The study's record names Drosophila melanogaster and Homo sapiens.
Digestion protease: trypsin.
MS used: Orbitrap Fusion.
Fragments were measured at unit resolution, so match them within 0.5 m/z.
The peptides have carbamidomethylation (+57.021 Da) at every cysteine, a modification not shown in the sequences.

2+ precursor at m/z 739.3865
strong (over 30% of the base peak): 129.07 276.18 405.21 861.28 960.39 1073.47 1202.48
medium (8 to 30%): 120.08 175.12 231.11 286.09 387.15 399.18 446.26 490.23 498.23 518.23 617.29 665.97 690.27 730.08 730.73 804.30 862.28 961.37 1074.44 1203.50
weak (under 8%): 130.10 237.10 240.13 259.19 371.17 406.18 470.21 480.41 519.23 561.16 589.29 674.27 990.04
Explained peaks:
* 175.12 = y1 +R
* 446.26 = y4 +TVA
* 561.16 = y5 +D
* 690.27 = y6 +E
* 804.30 = y7 +N
* 861.28 = y8 +G
* 960.39 = y9 +V
* 1073.47 = y10 +I
* 1202.48 = y11 +E
* 665.97 = y12^2 +K
* 276.18 = b2 +FK
* 405.21 = b3 +E
* 518.23 = b4 +I
* 617.29 = b5 +V
* 674.27 = b6 +G
* 259.19 = b2-NH3
* 387.15 = b3-H2O
* 490.23 = a4
* 589.29 = a5
* 730.08 = p-H2O^2
* 406.18 = b3 iso1
* 519.23 = b4 iso1
* 862.28 = y8 iso1
* 961.37 = y9 iso1
* 1074.44 = y10 iso1
* 1203.50 = y11 iso1
Call: FKEIVGNEDTVAR
Match confidence: very strong
Mods: none; Protein match: Replication factor C subunit 2 (RfC4, P53034); Protein's organism: Drosophila melanogaster; Precursor neutral mass: 1476.758 Da